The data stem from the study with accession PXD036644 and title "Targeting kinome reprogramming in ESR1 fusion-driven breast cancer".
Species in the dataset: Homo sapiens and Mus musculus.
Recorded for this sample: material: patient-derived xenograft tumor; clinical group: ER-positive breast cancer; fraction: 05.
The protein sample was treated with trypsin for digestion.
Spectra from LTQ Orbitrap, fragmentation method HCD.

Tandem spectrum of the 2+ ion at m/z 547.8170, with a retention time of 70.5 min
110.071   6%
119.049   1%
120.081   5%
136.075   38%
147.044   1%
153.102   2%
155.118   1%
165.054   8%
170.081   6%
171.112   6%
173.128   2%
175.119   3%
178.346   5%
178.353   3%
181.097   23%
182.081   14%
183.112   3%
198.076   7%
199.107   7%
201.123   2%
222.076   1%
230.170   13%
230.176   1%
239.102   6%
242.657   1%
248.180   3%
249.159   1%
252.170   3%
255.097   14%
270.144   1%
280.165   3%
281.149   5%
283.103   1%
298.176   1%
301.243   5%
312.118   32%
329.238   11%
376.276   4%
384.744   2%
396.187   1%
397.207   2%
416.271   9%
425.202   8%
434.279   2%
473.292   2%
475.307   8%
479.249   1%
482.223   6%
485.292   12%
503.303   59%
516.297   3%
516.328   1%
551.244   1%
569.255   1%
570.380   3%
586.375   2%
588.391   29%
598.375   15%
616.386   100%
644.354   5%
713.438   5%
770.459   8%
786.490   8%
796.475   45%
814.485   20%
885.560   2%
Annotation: immonium Y = 136.075, int PT-CO = 171.112, int SL-CO = 173.128, int PT-H2O = 181.097, y(1)+ = 182.081, int SL-H2O = 183.112, int PT = 199.107, int SL = 201.123, whole tag = 230.170, int SLP-H2O = 280.165, y(2)+ = 281.149, int SLP = 298.176, a(1)+ = 301.243, b(1)+ = 329.238, b(2)+ = 416.271, a(3)+ = 475.307, y(4)+ = 479.249, b(3)-H2O+ = 485.292, b(3)+ = 503.303, a(4)+ = 588.391, b(4)-H2O+ = 598.375, b(4)+ = 616.386, b(5)+ = 713.438, a(6)+ = 786.490, b(6)-H2O+ = 796.475, b(6)+ = 814.485
Rank 1: [TMT6plex]-VSSLPTVY 99%
Molecular formula: C48[13C]4H84N9[15N]O15
Calculated monoisotopic mass: 1093.6222 Da
Matched intensity: 73%
Bond coverage: 7 of 7
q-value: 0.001
Measured neutral mass: 1093.619 Da